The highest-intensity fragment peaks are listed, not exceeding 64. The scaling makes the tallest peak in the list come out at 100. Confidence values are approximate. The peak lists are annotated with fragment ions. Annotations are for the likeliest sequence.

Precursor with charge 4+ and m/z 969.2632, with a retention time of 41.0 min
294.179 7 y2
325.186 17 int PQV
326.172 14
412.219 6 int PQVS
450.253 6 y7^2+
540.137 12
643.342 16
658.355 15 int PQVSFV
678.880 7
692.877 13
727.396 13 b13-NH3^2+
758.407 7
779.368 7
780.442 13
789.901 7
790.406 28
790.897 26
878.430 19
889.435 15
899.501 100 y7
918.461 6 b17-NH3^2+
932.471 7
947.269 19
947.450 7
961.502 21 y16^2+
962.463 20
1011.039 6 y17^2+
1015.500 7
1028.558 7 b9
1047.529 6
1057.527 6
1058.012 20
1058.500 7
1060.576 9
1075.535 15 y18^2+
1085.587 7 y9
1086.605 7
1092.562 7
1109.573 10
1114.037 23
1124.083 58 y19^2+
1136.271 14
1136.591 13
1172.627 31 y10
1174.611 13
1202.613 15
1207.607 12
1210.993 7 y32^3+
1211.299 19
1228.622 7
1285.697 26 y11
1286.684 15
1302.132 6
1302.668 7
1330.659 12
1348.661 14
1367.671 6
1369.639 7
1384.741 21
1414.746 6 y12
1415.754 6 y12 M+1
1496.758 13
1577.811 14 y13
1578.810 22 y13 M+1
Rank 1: ELPQVSFVKLEAEGVPEVSEKYEISSVPTFLFFK via the M+1 peak [90%]
Modified residues: none | Monoisotopic mass: 3872.0176 Da | Matched intensity: 43% | Bond coverage: 13 of 33 | Protein match: Glutaredoxin-3 (GLRX3, O76003) | Location: 59-92 | Taxon: Homo sapiens

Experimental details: The sample under study is from Homo sapiens. The sample: material: extracellular vesicles from monocyte-derived macrophages. Digestion: trypsin. The spectra were recorded with HCD fragmentation.